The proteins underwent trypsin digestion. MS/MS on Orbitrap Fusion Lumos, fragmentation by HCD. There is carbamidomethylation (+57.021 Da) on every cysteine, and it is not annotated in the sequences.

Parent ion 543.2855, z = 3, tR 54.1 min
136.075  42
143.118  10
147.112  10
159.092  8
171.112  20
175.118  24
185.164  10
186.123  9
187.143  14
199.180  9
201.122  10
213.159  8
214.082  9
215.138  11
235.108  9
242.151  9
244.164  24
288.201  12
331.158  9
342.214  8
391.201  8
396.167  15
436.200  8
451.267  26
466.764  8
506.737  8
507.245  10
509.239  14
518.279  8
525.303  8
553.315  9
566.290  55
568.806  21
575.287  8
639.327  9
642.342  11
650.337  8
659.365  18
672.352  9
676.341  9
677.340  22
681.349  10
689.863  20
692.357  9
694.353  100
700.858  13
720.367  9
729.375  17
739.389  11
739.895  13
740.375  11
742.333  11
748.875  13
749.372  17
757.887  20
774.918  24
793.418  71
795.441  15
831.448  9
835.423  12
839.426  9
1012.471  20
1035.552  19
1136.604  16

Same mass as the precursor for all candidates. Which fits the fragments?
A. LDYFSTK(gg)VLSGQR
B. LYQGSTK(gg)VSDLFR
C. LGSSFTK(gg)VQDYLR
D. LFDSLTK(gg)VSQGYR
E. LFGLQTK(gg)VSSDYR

LGSSFTK(gg)VQDYLR (C). Matched b and y fragment ions: 3 for A, 3 for B, 15 for C, 3 for D and 2 for E.

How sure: almost certain, 99%
Matched peaks:
136.075	imm(Y)
143.118	a2
171.112	b2
175.118	y1
235.108	int. SF
288.201	y2
342.214	int. K(gg)V
451.267	y3
518.279	y7++
566.290	y4
568.806	y8++
575.287	b6-H2O
642.342	y9++
676.341	y5-H2O
677.340	y10-NH3++
694.353	y5
720.367	y11-H2O++
729.375	y11++
748.875	y12-H2O++
749.372	y12-NH3++
757.887	y12++
793.418	y6
835.423	b7
1035.552	y7
1136.604	y8